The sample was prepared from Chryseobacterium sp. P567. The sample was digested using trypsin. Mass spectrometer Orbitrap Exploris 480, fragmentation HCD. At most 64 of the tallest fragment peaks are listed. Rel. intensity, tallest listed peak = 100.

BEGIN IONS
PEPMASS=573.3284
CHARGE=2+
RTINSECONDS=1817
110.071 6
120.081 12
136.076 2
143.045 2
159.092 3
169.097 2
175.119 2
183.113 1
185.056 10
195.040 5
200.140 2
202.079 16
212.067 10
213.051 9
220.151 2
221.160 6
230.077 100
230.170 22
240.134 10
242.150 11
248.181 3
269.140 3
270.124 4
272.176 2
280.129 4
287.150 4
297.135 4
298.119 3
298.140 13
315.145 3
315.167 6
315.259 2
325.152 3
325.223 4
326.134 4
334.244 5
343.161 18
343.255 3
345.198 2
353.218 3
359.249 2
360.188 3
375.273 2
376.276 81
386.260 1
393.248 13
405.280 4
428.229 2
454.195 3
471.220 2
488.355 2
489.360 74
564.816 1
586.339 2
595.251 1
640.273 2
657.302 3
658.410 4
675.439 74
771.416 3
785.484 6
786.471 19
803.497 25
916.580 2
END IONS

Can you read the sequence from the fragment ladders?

The precursor ion (m/z 573.3284, charge 2+) has a neutral mass of 1144.642 Da.

y ions, from the C-terminus, starting at water plus a proton (19.018):
y1 376.276: +357.258 = K(+229.16)
y2 489.360: +113.084 = L/I
y3 675.439: +186.079 = W
y4 803.497: +128.058 = Q
y5 916.580: +113.083 = L/I
Subtracting the last y ion from MH+: 229.07 = tentatively D + N, order unknown

b ions, from the N-terminus, starting at a proton (1.007):
b2 230.077: +229.070 = tentatively D + N, order unknown
b3 343.161: +113.084 = L/I
b4 471.220: +128.059 = Q
b5 657.302: +186.082 = W
Beyond the last b ion, up to the whole peptide (MH+, less water): 470.34 = tentatively K(+229.16) + L/I, order unknown

Reading, N- to C-terminus: <gap 229.070>LQWLK(tmt) (unresolved stretches are given as masses). Mass does not tell L from I, so L stands for either.

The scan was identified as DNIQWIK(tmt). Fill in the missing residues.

229.070 = DN (calculated 229.070)
The whole peptide comes to 1144.644 Da, against 1144.642 measured.

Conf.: 0.99
Labelled peaks:
230.077: b2
376.276: y1
675.439: y3
489.360: y2
803.497: y4
230.170: whole tag
786.471: y4-NH3
343.161: b3
242.150: int. IQ
212.067: b2-H2O
213.051: b2-NH3
315.167: a3
785.484: y4-H2O
287.150: int. QW-CO
658.410: y3-NH3
326.134: b3-NH3
159.092: immonium W
657.302: b5
315.145: int. QW
454.195: b4-NH3
325.152: b3-H2O
471.220: b4
428.229: int. IQW
916.580: y5
359.249: y1-NH3
640.273: b5-NH3
564.816: precursor-NH3^2